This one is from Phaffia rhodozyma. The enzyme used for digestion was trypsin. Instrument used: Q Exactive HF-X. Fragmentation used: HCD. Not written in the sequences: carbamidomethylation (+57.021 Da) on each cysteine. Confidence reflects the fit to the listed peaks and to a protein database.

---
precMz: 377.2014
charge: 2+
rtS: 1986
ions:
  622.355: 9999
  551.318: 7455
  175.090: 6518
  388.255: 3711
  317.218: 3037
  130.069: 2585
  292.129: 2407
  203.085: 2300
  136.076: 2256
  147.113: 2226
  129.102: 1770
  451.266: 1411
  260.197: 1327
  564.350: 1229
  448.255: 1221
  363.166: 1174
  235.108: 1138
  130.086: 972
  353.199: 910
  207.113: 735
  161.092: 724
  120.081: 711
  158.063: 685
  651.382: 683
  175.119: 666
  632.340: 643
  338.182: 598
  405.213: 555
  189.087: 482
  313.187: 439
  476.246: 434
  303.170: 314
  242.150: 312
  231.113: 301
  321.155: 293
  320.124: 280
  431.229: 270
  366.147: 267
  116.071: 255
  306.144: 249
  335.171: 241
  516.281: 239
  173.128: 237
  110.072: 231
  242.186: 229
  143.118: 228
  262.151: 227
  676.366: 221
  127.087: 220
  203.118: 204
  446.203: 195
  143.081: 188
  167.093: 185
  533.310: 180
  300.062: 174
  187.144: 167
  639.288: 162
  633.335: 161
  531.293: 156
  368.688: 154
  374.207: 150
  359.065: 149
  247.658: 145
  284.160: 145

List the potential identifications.
MAYAGLK (very strong, 99%)

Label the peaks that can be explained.
y1-H2O	129.102
y1-NH3	130.086
Imm-Y	136.076
y1	147.113
a2	175.090
b2	203.085
internal-AY-CO	207.113
internal-AY	235.108
internal-AGL	242.150
y2-H2O	242.186
y2	260.197
internal-YAG	292.129
y6-NH3++	303.170
internal-AYA	306.144
y3	317.218
internal-AYAG	363.166
b3	366.147
precursor-NH3++	368.688
y4	388.255
internal-YAGL	405.213
y5	551.318
y6	622.355

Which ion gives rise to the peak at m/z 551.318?
m/z 551.318 is identified as y5, representing the last 5 residues (YAGLK), charge 1+.

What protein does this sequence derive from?
Cytochrome c (CYC1, A0A0F7SK75), residues 85 to 91.

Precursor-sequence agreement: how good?
Error in ppm: -1.1 (calculated m/z 377.2018).

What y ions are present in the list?
y1, y2, y3, y4, y5 and y6.